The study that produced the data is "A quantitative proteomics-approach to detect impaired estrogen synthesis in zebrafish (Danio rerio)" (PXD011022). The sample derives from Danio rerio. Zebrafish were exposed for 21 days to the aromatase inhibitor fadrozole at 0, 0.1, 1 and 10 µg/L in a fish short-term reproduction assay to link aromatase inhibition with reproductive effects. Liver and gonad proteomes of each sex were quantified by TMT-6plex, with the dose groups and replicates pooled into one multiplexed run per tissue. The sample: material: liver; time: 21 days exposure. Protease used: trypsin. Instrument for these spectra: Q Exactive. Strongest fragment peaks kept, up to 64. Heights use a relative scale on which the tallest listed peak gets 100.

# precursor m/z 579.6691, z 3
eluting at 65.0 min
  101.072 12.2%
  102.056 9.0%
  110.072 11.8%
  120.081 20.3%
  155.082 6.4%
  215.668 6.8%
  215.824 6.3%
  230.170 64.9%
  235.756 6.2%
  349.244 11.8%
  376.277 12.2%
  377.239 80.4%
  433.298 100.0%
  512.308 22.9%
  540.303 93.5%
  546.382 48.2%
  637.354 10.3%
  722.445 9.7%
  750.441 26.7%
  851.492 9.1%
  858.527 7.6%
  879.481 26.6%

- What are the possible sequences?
  - (tmt)-FYPLEPSQIGK(tmt) | 99%

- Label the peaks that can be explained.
  101.072: immonium Q
102.056: immonium E
120.081: immonium F
230.170: tag ion
349.244: a1
376.277: y1
377.239: b1
433.298: y2
512.308: a2
540.303: b2
546.382: y3
637.354: b3
722.445: a4
750.441: b4
851.492: a5
858.527: y6
879.481: b5

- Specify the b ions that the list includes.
  b1, b2, b3, b4 and b5.

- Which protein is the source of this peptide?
  D-dopachrome decarboxylase (ddt, Q6IQL4), residues 100 to 110.

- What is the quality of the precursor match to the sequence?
  Calculated m/z 579.6711 implies an error of -3.4 ppm.

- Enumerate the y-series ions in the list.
  y1, y2, y3 and y6.